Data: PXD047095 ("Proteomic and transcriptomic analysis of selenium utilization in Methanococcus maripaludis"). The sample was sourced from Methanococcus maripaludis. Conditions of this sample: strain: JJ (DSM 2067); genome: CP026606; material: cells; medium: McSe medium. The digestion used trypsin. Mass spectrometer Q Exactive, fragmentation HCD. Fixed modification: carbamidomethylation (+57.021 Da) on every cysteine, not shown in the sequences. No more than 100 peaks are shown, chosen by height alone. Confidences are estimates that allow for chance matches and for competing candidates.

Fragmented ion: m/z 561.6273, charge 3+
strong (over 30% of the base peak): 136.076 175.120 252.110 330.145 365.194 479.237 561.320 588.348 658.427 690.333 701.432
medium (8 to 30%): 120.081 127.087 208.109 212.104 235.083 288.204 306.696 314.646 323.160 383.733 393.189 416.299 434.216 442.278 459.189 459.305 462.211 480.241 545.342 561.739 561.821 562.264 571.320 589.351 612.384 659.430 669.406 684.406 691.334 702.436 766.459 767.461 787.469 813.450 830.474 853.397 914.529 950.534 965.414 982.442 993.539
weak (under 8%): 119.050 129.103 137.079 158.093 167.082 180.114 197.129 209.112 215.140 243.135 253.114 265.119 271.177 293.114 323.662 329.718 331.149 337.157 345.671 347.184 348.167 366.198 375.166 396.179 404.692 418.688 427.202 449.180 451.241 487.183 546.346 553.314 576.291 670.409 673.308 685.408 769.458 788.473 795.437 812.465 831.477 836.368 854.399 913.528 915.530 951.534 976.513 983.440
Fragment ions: imm Y = 136.076; imm Y isotope = 137.079; y1-NH3 = 158.093; y1 = 175.120; int NP = 212.104; int EL-CO = 215.140; b2-NH3 = 235.083; int EL = 243.135; b2 = 252.110; b2 isotope = 253.114; int YE-CO = 265.119; y2-NH3 = 271.177; y2 = 288.204; int YE = 293.114; b6-NH3(2+) = 337.157; b6(2+) = 345.671; b3-H2O = 347.184; b3-NH3 = 348.167; b3 = 365.194; b3 isotope = 366.198; int PNY = 375.166; b7-NH3(2+) = 418.688; b7(2+) = 427.202; y3-NH3 = 442.278; a4 = 451.241; y3 = 459.305; b4-NH3 = 462.211; b4 = 479.237; b4 isotope = 480.241; y4-NH3 = 571.320; b5 = 576.291; y4 = 588.348; y4 isotope = 589.351; b6-NH3 = 673.308; y5-NH3 = 684.406; y5-NH3 isotope = 685.408; b6 = 690.333; b6 isotope = 691.334; y5 = 701.432; y5 isotope = 702.436; y6-H2O = 812.465; y6-NH3 = 813.450; y6 = 830.474; y6 isotope = 831.477; b7-NH3 = 836.368; b7 = 853.397; b7 isotope = 854.399; b8-NH3 = 965.414; y7-NH3 = 976.513; b8 = 982.442; b8 isotope = 983.440; y7 = 993.539
Rank 1: NHLNPNYELEK[+43.0058]LR (fairly high)
Intensity explained: 60%
Bonds covered: 11 of 12
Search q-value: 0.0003
Precursor neutral mass: 1681.860 Da
Residues the ladder does not order: N1-H2